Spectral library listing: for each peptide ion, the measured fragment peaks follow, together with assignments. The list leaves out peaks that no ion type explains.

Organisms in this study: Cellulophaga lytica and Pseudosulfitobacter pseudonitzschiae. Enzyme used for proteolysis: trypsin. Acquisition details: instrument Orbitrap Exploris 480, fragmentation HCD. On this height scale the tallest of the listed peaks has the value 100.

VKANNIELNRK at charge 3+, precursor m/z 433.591
102.055 6 Imm-E
129.102 100 y1-H2O+
130.086 11 y1-NH3+
147.113 26 y1+
300.133 4 ANN internal
376.212 3 b7-H2O++
376.702 7 b7-NH3++
417.262 5 y3+
510.271 7 b5-NH3+
527.293 11 b5+
530.342 18 y4+
536.299 24 y9++
591.839 4 y10-NH3++
600.347 19 y10++
640.384 3 b6+
641.372 7 y5-H2O+
659.385 28 y5+
752.394 7 b7-NH3+
772.481 4 y6+
886.525 3 y7+
P(correct): 0.99

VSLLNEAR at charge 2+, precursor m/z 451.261
158.092 2 y1-NH3+
159.113 25 a2+
169.097 4 b2-H2O+
173.129 11 SL-CO internal
175.119 12 y1+
187.108 22 b2+
199.181 12 LL-CO internal
201.124 7 SL internal
227.176 6 LL internal
229.130 1 y2-NH3+
244.092 1 NE internal
246.156 15 y2+
282.181 21 b3-H2O+
300.192 3 b3+
301.669 2 y5++
314.209 2 SLL internal
358.209 2 y6++
375.199 7 y3+
472.213 4 y4-NH3+
489.242 71 y4+
585.302 3 y5-NH3+
602.326 92 y5+
698.390 1 y6-NH3+
715.410 75 y6+
784.431 8 y7-H2O+
802.442 100 y7+
P(correct): 0.99

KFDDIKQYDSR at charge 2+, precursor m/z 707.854
101.108 3 a1+
136.076 6 Imm-Y
175.119 11 y1+
262.151 100 y2+
276.171 5 b2+
373.188 4 b3-H2O+
377.181 5 y3+
378.130 6 FDD internal
391.198 12 b3+
407.159 4 QYD internal
488.219 5 b4-H2O+
506.224 20 b4+
540.241 12 y4+
570.270 14 y9++
591.315 7 a5+
601.297 3 b5-H2O+
619.308 14 b5+
643.805 30 y10++
668.300 28 y5+
698.846 21 precursor-H2O++
699.343 50 precursor-NH3++
747.405 11 b6+
796.394 45 y6+
857.459 4 b7-H2O+
909.479 25 y7+
1024.507 23 y8+
1135.550 3 b9-H2O+
1136.531 6 b9-NH3+
1139.533 39 y9+
1153.555 41 b9+
1286.602 27 y10+
P(correct): 0.99

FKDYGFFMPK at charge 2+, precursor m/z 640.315
101.108 2 Imm-K
104.053 4 Imm-M
120.081 27 Imm-F
129.102 100 y1-H2O+
130.087 2 y1-NH3+
136.076 4 Imm-Y
147.113 8 y1+
226.155 8 y2-H2O+
244.166 52 y2+
259.144 4 b2-NH3+
276.171 13 b2+
336.119 4 DYG internal
352.167 4 GFF internal
368.158 2 YGF internal
373.187 2 b3-H2O+
375.207 12 y3+
391.198 10 b3+
483.190 8 DYGF internal
522.278 5 y4+
554.261 2 b4+
558.266 4 y9-NH3++
566.779 21 y9++
611.286 2 b5+
669.351 3 y5+
726.365 15 y6+
758.353 6 b6+
889.421 25 y7+
905.417 5 b7+
1004.456 64 y8+
1036.460 7 b8+
1132.548 4 y9+
P(correct): 0.99